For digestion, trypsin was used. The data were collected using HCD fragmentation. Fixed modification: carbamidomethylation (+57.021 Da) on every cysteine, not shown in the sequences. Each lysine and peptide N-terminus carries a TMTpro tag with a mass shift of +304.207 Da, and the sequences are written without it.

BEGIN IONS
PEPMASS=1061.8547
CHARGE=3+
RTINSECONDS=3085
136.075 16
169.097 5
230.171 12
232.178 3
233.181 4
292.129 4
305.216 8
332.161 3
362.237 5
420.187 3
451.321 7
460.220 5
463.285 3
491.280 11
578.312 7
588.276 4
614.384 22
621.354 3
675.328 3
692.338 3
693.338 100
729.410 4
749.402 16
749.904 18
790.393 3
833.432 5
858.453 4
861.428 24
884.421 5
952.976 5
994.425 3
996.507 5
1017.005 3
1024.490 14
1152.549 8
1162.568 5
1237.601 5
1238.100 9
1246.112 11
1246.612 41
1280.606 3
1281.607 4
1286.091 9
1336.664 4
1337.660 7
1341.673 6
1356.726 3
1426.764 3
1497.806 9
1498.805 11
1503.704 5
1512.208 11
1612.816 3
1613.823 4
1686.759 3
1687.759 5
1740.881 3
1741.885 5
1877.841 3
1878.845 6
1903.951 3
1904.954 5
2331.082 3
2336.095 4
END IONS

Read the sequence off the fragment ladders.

For precursor m/z 1061.8547 and charge 3+: neutral mass 3182.542 Da.

y series (read from the C-terminus; start 19.018, water plus a proton):
y1 451.321: +432.303 = K(+304.21)
y2 614.384: +163.063 = Y
y3 729.410: +115.026 = D
y4 858.453: +129.043 = E
y 1426.764: +568.311 = a gap (residues unknown)
y 1497.806: +71.042 = A
y 1612.816: +115.010 = D
y 1740.881: +128.065 = Q
y 1903.951: +163.070 = Y
The whole peptide (MH+) lies 1279.60 above the last y ion, matching a gap (residues unknown)

Reading the b ions from the N-terminus, with a proton (1.007) as the start:
b1 362.237: +361.230 = G with the terminal +304.21
b2 491.280: +129.043 = E
b3 578.312: +87.032 = S
b4 693.338: +115.026 = D
b5 790.393: +97.055 = P
b6 861.428: +71.035 = A
b7 1024.490: +163.062 = Y
b8 1152.549: +128.059 = Q
b9 1280.606: +128.057 = Q
b 1686.759: +406.153 = a gap (residues unknown)

These singly charged ions give only part of the sequence: GESDPAYQQYQDA{568.311}EDYK.

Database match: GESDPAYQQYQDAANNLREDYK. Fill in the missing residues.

568.311: ANNLR, 568.308 by calculation
Peptide mass: 3182.540 Da (calculated).

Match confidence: confident
Assigned peaks: imm Y = 136.075, PA internal = 169.097, YQ internal = 292.129, intact tag = 305.216, PAY internal = 332.161, b1 = 362.237, YQQ internal = 420.187, y1 = 451.321, PAYQ internal = 460.220, a2 = 463.285, b2 = 491.280, b3 = 578.312, PAYQQ internal = 588.276, y2 = 614.384, b4-H2O = 675.328, b4 = 693.338, y3 = 729.410, y10^2+ = 749.402, y10^2+ 13C = 749.904, b5 = 790.393, a6 = 833.432, y4 = 858.453, b6 = 861.428, b7 = 1024.490, b8 = 1152.549, y18-NH3^2+ = 1237.601, y18-NH3^2+ 13C = 1238.100, y18^2+ = 1246.112, b9 = 1280.606, b9 13C = 1281.607, y9 = 1426.764, y10 = 1497.806, y10 13C = 1498.805, y11 = 1612.816, y11 13C = 1613.823, b12 = 1686.759, b12 13C = 1687.759, y12 = 1740.881, y12 13C = 1741.885, y13 = 1903.951, y13 13C = 1904.954